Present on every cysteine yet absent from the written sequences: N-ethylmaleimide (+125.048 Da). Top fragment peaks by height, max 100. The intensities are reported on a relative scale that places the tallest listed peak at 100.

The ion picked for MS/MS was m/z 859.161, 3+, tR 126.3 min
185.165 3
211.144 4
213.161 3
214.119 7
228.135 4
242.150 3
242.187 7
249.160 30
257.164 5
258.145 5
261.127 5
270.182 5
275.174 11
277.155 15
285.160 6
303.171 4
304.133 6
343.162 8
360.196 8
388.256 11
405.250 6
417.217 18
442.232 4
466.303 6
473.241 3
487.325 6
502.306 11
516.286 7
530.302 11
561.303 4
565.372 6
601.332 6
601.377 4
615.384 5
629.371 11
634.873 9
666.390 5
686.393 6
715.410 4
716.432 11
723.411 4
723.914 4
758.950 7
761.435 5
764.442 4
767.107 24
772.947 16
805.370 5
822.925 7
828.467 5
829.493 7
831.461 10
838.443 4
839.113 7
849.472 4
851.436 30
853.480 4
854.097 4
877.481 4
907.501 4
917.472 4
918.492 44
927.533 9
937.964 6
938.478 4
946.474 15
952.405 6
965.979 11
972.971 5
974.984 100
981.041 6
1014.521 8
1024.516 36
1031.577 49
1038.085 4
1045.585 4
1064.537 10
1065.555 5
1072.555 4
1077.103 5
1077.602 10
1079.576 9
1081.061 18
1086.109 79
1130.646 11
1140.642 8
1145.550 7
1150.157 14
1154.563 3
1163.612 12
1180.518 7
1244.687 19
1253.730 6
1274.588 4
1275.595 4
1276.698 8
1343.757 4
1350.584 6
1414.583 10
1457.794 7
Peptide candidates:
1. YIKPLFDKLNVNVISDTQVLQK	firm
Modified residues: none; Formula: C119H195N29O34; Calculated mass: 2574.4421 Da; Matched intensity: 48%; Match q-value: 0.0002; Neutral mass: 2574.461 Da; Order not fixed by the main ion series: Y1-I2, K8-L9, Q21-K22
Identified fragments:
internal VI-CO 185.165
internal PL 211.144
internal VI 213.161
internal NV 214.119
internal LN 228.135
internal LQ 242.150
internal IK 242.187
a2 249.160
y2-H2O 257.164
y2-NH3 258.145
y2 275.174
b2 277.155
y3 388.256
b3 405.250
internal PLFD 473.241
y4 487.325
b4 502.306
y9++ 516.286
internal PLFDK 601.332
b5 615.384
b11++ 666.390
y6 716.432
b12++ 723.411
b12++ isotope 723.914
y20+++ 767.107
b13++ 772.947
b14++ 829.493
y7 831.461
precursor-NH3+++ 853.480
b7 877.481
y16++ 907.501
y8 918.492
b17++ 981.041
y9 1031.577
y19-H2O++ 1077.103
y19-NH3++ 1077.602
y19++ 1086.109
y10 1130.646
y20++ 1150.157
y11 1244.687
y12 1343.757
y13 1457.794

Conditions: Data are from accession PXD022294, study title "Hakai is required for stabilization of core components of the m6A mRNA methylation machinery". The sample derives from Drosophila melanogaster. Sample conditions: strain: S2R+; material: cells; silac mix: Hakai knockdown (heavy) vs lacZ control knockdown (light), forward. Protease for the digest: trypsin. Peptides were fragmented with HCD and the spectra were recorded on Q Exactive Plus.